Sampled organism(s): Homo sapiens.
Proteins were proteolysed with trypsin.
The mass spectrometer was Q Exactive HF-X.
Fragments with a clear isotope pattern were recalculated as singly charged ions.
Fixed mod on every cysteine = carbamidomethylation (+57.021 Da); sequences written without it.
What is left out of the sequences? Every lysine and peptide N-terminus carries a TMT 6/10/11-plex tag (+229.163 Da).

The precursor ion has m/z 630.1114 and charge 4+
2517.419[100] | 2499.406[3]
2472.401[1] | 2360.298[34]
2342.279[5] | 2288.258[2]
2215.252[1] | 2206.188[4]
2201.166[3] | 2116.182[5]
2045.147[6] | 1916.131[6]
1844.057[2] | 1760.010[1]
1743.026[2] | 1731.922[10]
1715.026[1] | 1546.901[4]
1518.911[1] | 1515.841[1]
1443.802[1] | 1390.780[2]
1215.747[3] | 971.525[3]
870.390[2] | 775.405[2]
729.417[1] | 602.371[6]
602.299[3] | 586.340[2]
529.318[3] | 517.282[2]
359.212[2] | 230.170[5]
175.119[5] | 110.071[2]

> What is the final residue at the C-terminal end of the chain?
Arginine, written R.

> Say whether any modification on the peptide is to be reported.
Modifications to report: none.

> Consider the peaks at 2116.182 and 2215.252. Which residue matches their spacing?
A residue mass of 99.068, that of valine (V), matches the observed gap of 99.070.

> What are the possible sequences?
EQDTKKEPVSTNAVQR
ID confidence: very high
Lower-ranked matches: none close

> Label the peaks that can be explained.
2517.419 precursor, 1916.131 y13, 2045.147 b12, 2116.182 b13, 230.170 tag ion, 175.119 y1, 1546.901 b7, 971.525 y9, 602.299 b3, 1743.026 b9, 359.212 b1, 775.405 y7, 1715.026 a9, 2215.252 b14, 1518.911 a7, 729.417 y11^2+

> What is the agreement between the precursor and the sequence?
theoretical_mz=630.1115; error=-0.1 ppm.

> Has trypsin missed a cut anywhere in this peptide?
The peptide has 2, after K5 and K6.